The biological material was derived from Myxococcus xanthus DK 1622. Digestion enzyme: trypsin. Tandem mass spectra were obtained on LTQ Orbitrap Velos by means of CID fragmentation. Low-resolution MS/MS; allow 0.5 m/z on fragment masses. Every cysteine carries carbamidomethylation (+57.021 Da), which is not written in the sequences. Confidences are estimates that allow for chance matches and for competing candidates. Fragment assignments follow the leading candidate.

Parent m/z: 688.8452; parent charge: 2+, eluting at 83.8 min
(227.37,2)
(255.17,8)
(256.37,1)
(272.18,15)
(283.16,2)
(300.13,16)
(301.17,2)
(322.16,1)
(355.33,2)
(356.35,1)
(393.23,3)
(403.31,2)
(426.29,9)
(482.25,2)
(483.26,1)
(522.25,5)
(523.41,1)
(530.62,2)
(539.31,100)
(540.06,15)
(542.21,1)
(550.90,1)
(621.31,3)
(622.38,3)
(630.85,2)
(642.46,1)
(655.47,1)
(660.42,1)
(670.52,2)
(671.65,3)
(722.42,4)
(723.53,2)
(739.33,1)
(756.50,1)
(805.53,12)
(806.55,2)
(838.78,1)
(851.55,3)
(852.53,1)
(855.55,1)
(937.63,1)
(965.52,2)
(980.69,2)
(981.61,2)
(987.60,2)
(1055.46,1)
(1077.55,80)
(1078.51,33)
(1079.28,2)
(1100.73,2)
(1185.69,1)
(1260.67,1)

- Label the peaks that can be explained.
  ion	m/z
a2	272.18
b2	300.13
y2	322.16
y3	393.23
y7(2+)	426.29
y4	522.25
y4+i	523.41
y9(2+)	539.31
y5	621.31
y6	722.42
y6+i	723.53
y7	851.55
y7+i	852.53
b9	1055.46
y9	1077.55
y9+i	1078.51

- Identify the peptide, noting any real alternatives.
  * WLPEETVEAFR: 99%

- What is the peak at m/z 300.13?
  The peak at m/z 300.13 belongs to b2, i.e. the first 2 residues (WL), charge 1+.